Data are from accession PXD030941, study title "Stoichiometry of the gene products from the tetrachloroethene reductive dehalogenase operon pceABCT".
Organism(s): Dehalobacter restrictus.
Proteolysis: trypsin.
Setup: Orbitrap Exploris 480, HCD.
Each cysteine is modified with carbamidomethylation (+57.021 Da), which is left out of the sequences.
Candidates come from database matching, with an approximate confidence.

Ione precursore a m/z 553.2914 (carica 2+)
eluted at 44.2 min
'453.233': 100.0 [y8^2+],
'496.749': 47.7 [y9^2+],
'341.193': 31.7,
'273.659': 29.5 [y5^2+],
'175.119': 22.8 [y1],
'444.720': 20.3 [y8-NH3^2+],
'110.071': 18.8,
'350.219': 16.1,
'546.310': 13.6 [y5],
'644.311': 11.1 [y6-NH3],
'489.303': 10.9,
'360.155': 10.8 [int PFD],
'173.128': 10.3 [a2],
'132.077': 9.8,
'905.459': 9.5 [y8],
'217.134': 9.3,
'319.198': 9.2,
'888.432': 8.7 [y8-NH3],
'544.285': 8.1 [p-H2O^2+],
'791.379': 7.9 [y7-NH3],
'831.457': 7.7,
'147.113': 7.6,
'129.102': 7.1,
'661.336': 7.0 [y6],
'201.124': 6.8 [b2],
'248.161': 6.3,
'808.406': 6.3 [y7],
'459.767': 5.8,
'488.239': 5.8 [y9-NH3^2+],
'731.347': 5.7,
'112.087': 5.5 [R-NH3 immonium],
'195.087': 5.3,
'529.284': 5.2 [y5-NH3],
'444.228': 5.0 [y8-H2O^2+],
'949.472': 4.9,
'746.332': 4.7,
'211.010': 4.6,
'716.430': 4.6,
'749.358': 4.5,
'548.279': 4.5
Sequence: ISPFDASGRR (near certain, 99%)
Backbone bonds with an ion: 6 of 9 | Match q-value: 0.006 | Source protein: Peptide chain release factor 2 (prfB, A0A857DMP9) | Position in protein: 202-211 | Order taken from the database: A6-R9
Probable second peptide in the scan: NCDNLGIATK (2+, m/z 553.27): 147.11 y1 | 248.16 y2 | 319.20 y3 | 489.30 y5 | 716.43 y7 | 831.46 y8